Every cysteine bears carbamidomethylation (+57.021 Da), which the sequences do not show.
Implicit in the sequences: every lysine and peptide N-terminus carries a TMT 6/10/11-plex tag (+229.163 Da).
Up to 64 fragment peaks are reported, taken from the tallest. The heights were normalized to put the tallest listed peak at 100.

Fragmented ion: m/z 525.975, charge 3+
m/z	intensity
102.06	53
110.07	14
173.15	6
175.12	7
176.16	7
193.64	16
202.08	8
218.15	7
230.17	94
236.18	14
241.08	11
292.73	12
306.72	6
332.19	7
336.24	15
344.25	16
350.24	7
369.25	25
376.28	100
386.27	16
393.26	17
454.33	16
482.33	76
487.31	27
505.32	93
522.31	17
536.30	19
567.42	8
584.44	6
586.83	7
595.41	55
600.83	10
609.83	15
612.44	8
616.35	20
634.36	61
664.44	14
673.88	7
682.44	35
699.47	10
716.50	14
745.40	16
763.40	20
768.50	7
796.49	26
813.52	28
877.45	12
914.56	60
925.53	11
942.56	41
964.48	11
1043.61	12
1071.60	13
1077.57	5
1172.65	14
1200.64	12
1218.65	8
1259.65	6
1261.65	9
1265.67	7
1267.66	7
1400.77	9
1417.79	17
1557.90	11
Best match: RLLSNEEEK
Posterior probability: 0.99
Elemental formula: C62[13C]8H120N16[15N]2O22
Monoisotopic mass: 1574.9034 Da
Share of listed intensity explained: 75%
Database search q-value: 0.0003
Source protein: Cyclin-G-associated kinase (GAK, O14976)
Measured neutral mass: 1574.903 Da
Order not shown by the fragments: none
Peak identities: y1 376.28 | y2 505.32 | y3 634.36 | y4 763.40 | y5 877.45 | y6 964.48 | y7 1077.57 | b1 386.27 | b1^2 193.64 | b3 612.44 | b3^2 306.72 | b4 699.47 | b4^2 350.24 | b5 813.52 | b6 942.56 | b7 1071.60 | b7^2 536.30 | b8 1200.64 | b8^2 600.83 | y2-H2O 487.31 | y3-H2O 616.35 | y4-H2O 745.40 | y8-H2O^2 586.83 | b2-NH3 482.33 | b3-NH3 595.41 | b4-NH3 682.44 | b5-NH3 796.49 | b6-NH3 925.53 | a3 584.44 | a6 914.56 | a7 1043.61 | a8 1172.65 | internal SN 202.08 | immonium E 102.06 | tag ion 230.17

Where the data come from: Sample origin: Homo sapiens. Recorded for this sample: material: lysate mix of HEK293, K-562, HepG2 cells and placenta; method: kinobeads pull-down, TMT labelled. Enzyme: trypsin.